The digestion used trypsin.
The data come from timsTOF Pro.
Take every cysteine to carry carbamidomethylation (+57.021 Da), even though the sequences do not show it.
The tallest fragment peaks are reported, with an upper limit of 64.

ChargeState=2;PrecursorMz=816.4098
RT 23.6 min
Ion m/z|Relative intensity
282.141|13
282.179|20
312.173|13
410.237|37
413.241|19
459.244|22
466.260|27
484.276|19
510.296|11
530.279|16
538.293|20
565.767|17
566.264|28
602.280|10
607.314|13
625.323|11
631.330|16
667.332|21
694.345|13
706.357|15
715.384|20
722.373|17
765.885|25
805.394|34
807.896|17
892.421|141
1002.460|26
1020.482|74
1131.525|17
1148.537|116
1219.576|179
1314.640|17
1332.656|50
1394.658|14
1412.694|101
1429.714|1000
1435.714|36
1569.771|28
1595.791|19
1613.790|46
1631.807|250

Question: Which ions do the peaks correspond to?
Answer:
312.17,y2 +HR
459.24,y3 +F
530.28,y4 +A
631.33,y5 +T
805.39,y7 +SS
892.42,y8 +S
1020.48,y9 +Q
1148.54,y10 +Q
1219.58,y11 +A
1332.66,y12 +L
1429.71,y13 +P
765.89,y14++ +T
413.24,b4
484.28,b5 +A
1002.46,y9-H2O
1131.53,y10-NH3
565.77,y10-H2O++
566.26,y10-NH3++
1314.64,y12-H2O
1412.69,y13-NH3
706.36,y13-H2O++
282.14,b3-H2O
466.26,b5-H2O
722.37,b7-H2O
807.90,p-NH3++
1631.81,p
282.18,internal PLA
410.24,internal PLAQ
538.29,internal PLAQQ
625.32,internal PLAQQS

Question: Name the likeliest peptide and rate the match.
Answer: TTPLAQQSSSTAFHR
Conf.: secure, 99%

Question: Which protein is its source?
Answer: Alpha-2-macroglobulin-like protein 1 (LOC113048789, A0A6P6K2X9, Carassius auratus), residues 70 to 84; the same sequence is also encoded elsewhere (other genes: 1).